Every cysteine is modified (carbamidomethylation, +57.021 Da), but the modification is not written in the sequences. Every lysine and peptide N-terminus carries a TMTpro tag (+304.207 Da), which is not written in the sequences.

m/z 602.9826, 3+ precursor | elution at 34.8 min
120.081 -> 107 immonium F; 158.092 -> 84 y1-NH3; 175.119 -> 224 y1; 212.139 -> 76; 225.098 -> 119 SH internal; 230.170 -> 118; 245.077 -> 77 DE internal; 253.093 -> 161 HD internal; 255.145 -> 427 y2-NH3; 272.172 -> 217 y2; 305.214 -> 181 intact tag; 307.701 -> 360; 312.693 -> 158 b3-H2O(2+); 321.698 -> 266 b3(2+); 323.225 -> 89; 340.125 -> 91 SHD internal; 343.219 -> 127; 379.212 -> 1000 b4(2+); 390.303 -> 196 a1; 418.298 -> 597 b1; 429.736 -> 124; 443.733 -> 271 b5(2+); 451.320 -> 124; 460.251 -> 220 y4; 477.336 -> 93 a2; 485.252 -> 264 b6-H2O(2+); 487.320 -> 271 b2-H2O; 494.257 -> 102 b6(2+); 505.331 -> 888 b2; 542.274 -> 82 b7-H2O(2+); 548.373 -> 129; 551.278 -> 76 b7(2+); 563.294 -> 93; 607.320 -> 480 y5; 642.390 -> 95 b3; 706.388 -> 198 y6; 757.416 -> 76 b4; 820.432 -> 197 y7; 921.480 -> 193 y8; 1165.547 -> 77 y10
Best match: LSHDETNVFSTPR - confident, 99%
Modified residues: only the fixed ones
Formula: C72[13C]7H124N20[15N]2O26
Calculated monoisotopic mass: 1805.9233 Da
Mass error: +1.5 ppm
Bonds covered: 11 of 12
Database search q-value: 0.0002
Protein match: G protein-coupled receptor 162 (Gpr162, D4AAS1)
Neutral mass: 1805.926 Da

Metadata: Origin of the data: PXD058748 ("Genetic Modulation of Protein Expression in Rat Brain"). Sample source (organism): Rattus norvegicus. Enzyme used for proteolysis: trypsin. Run on Orbitrap Fusion, fragmented with HCD.